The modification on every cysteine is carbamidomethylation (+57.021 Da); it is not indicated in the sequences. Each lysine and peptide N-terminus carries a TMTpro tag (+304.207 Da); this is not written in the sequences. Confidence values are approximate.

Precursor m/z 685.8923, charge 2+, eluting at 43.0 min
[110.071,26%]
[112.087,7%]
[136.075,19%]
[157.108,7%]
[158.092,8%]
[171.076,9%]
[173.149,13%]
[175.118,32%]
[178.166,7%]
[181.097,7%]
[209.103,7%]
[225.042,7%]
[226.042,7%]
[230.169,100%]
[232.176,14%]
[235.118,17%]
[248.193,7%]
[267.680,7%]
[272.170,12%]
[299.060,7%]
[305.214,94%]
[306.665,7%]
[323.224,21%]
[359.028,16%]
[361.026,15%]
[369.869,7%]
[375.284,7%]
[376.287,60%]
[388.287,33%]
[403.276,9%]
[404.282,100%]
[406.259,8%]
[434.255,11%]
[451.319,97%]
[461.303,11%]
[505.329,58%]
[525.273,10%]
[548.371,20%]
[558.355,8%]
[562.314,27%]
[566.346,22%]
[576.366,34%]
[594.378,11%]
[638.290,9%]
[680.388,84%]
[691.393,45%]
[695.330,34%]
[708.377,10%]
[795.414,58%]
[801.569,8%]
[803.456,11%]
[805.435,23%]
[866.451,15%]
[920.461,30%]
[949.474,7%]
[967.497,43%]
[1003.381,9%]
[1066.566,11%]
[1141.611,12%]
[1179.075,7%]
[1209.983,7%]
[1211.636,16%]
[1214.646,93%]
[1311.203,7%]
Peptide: VTADDNK [about even, 40%]; VTDANDK [less likely, 15%]
Fragment ions (best match): {"whole tag": 305.21, "a1+": 376.29, "b1+": 404.28, "y1+": 451.32, "b2+": 505.33, "a3+": 548.37, "b3-H2O+": 558.36, "b3+": 576.37, "y3+": 680.39, "b4+": 691.39, "y4+": 795.41, "y5+": 866.45, "b6+": 920.46, "y6+": 967.50}

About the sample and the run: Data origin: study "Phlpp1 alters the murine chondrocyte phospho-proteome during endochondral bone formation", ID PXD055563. The biological source of the sample is Mus musculus. Sample conditions: material: chondrocytes; extract: total protein (unenriched); fraction: 12. Digest: trypsin. The instrument was Orbitrap Fusion Lumos.